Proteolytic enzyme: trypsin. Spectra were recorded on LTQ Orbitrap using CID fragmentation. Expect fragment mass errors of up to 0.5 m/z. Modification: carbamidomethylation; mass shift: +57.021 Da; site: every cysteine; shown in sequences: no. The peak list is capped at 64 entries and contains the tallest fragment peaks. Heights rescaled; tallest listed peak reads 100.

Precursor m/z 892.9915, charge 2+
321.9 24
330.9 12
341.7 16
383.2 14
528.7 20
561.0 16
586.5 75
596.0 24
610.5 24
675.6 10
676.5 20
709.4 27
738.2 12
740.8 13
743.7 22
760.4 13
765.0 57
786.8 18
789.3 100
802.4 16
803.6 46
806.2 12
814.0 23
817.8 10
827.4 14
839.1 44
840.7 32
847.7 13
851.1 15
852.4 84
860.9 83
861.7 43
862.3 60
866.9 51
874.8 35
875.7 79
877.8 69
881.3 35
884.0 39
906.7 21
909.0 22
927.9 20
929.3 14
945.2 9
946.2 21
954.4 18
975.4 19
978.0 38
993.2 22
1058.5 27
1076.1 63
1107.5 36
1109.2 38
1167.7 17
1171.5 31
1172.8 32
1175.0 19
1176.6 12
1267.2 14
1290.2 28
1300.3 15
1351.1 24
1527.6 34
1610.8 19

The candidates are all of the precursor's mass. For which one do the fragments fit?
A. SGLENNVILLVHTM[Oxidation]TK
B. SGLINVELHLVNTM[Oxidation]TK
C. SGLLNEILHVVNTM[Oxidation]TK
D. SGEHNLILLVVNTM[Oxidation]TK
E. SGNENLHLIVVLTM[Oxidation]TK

Answer: C

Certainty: probable
Assigned peaks:
* 586.5 = y10^2+ or a6
* 610.5 = y5
* 709.4 = y6
* 840.7 = b8
* 884.0 = precursor-H2O^2+
* 1058.5 = y9
* 1171.5 = y10